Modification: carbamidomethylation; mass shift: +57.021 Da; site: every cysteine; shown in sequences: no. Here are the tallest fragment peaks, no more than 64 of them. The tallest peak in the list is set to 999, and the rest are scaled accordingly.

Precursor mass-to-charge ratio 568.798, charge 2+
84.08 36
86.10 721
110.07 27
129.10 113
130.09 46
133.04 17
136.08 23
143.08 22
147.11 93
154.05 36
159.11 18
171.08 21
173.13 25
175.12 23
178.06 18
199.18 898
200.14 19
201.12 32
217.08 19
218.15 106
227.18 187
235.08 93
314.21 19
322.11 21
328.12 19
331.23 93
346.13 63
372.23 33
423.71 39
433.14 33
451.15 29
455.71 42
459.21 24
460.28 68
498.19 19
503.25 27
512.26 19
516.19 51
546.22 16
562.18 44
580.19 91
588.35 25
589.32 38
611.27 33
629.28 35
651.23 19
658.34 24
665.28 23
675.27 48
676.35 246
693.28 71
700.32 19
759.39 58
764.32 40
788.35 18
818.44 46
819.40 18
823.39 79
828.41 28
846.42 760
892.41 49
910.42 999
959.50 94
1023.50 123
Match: IISM(+15.99)SEEIAK - confident
Chemical formula: C48H85N11O18S | Monoisotopic mass: 1135.5795 Da | Cleavages seen: 9 of 9 | Neutral mass: 1135.581 Da
Explained peaks:
84.08 36 immonium K-NH3
86.10 721 immonium L/I
110.07 27 none
129.10 113 y1-H2O
130.09 46 y1-NH3
133.04 17 none
136.08 23 none
143.08 22 none
147.11 93 y1
154.05 36 none
159.11 18 none
171.08 21 none
173.13 25 none
175.12 23 none
178.06 18 none
199.18 898 a2
200.14 19 y2-H2O
201.12 32 y2-NH3
217.08 19 internal-SE
218.15 106 y2
227.18 187 b2
235.08 93 internal-SM(+15.99)
314.21 19 b3
322.11 21 internal-SM(+15.99)S
328.12 19 internal-SEE-H2O
331.23 93 y3
346.13 63 internal-SEE
372.23 33 none
423.71 39 y8-CH4SO^2
433.14 33 none
451.15 29 internal-SM(+15.99)SE
455.71 42 y8^2
459.21 24 internal-SEEI
460.28 68 y4
498.19 19 none
503.25 27 y9-H2O^2
512.26 19 y9^2
516.19 51 none
546.22 16 none
562.18 44 none
580.19 91 none
588.35 25 none
589.32 38 y5
611.27 33 none
629.28 35 none
651.23 19 none
658.34 24 y6-H2O
665.28 23 none
675.27 48 none
676.35 246 y6
693.28 71 none
700.32 19 none
759.39 58 y7-CH4SO
764.32 40 none
788.35 18 b7-H2O
818.44 46 none
819.40 18 none
823.39 79 y7
828.41 28 none
846.42 760 y8-CH4SO
892.41 49 y8-H2O
910.42 999 y8
959.50 94 y9-CH4SO
1023.50 123 y9

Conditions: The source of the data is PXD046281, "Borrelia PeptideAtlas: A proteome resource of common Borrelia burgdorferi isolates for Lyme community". The sample material stems from Borreliella burgdorferi. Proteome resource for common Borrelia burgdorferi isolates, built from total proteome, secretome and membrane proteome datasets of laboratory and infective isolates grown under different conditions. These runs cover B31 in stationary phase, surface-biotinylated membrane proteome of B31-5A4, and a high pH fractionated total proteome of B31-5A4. Sample conditions: run type: fraction series; strain: B31-5A4; extract: total proteome, high pH reversed-phase fractionation; fraction: fraction 10.